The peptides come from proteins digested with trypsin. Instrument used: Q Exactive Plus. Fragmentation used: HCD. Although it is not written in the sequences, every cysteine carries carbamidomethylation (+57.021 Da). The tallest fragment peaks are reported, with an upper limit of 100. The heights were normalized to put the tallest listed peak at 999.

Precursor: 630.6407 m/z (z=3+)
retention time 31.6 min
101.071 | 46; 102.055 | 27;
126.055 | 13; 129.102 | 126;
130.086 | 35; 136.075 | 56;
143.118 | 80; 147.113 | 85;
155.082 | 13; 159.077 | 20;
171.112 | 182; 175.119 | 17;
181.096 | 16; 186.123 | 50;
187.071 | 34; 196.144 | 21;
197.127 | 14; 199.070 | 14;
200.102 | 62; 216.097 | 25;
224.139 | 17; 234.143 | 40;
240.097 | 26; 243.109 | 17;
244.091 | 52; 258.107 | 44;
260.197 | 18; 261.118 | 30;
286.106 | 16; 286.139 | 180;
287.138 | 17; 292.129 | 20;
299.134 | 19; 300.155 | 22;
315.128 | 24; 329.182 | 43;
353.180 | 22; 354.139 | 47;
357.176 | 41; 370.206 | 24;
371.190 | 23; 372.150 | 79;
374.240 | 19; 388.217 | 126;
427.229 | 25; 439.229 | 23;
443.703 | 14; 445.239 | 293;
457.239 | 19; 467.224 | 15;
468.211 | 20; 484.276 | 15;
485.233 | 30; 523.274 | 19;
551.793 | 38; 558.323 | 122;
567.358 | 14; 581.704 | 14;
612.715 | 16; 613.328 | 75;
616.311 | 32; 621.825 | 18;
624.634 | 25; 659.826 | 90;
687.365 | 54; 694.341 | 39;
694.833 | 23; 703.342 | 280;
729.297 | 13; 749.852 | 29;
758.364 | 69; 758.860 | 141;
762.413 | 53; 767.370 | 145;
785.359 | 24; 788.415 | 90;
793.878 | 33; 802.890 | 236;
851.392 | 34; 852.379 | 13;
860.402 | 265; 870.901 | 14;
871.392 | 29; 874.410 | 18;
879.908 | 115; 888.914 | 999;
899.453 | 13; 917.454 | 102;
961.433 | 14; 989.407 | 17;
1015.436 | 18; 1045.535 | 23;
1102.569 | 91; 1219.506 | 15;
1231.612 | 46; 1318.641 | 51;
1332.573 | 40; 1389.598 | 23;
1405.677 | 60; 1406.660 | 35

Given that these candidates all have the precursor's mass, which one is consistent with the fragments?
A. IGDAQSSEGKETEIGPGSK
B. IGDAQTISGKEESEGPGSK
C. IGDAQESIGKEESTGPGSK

Choose A, IGDAQSSEGKETEIGPGSK.

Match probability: 0.99
Assignments: Q immonium = 101.071; E immonium = 102.055; y1-H2O = 129.102; y1-NH3 = 130.086; a2 = 143.118; y1 = 147.113; GP internal = 155.082; DA-CO internal = 159.077; b2 = 171.112; GK internal = 186.123; DA internal = 187.071; AQ internal = 200.102; QS internal = 216.097; y2 = 234.143; GDA internal = 244.091; b3 = 286.139; GPGS internal = 299.134; EIG internal = 300.155; DAQ internal = 315.128; a4 = 329.182; b4 = 357.176; y4-H2O = 370.206; y4-NH3 = 371.190; GDAQ internal = 372.150; y4 = 388.217; y5-H2O = 427.229; y5 = 445.239; a5 = 457.239; b5-H2O = 467.224; b5-NH3 = 468.211; b5 = 485.233; y10++ = 523.274; y11++ = 551.793; y6 = 558.323; y12++ = 616.311; precursor-H2O+++ = 624.634; y13++ = 659.826; y7 = 687.365; y14-H2O++ = 694.341; y14-NH3++ = 694.833; y14++ = 703.342; y15-H2O++ = 758.364; y15-NH3++ = 758.860; y15++ = 767.370; y8 = 788.415; y16-H2O++ = 793.878; y16++ = 802.890; y17-H2O++ = 851.392; y17++ = 860.402; y18-H2O++ = 879.908; y18++ = 888.914; y9 = 917.454; y11 = 1102.569; y12 = 1231.612; y13 = 1318.641; y14 = 1405.677